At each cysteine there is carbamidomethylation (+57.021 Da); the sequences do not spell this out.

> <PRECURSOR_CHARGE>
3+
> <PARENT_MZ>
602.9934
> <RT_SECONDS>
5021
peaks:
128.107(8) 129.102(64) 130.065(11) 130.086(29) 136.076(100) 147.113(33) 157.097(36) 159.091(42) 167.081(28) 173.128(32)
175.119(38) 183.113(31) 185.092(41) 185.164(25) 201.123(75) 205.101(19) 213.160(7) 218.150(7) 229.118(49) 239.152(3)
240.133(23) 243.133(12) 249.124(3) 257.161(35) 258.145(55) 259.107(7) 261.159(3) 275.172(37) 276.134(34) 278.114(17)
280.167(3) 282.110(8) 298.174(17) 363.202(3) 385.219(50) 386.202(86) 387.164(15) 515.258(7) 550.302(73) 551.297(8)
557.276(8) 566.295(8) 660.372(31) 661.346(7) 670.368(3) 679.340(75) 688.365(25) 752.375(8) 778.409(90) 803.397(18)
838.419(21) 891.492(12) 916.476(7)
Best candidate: IDPSIYGGLIVEFQQK - confident, 99%
Mods: none
Formula: C84H131N19O25
Calculated monoisotopic mass: 1805.9564 Da
Precursor error: +1.1 ppm
Cleavages seen: 8 of 15
Residues whose order the peaks leave open: I1-D2, P3-G8, F13-Q14
Peak assignments: 136.076 Imm-Y; 778.409 y(6); 386.202 y(3)-NH3; 201.123 a(2); 679.340 y(5); 550.302 y(4); 129.102 y(1)-H2O; 258.145 y(2)-NH3; 385.219 y(3)-H2O; 229.118 b(2); 185.092 internal PS; 275.172 y(2); 157.097 internal PS-CO; 257.161 y(2)-H2O; 276.134 internal FQ; 147.113 y(1); 130.086 y(1)-NH3; 167.081 internal PS-H2O; 185.164 internal IV-CO; 803.397 b(8); 298.174 a(3); 278.114 internal YGG; 891.492 y(7); 551.297 y(10)-NH3++; 213.160 internal IV; 916.476 b(9)

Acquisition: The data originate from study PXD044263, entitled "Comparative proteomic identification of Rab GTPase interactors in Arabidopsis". This sample is of Arabidopsis thaliana origin. Peptides were produced with trypsin as the protease. Which instrument? Q Exactive.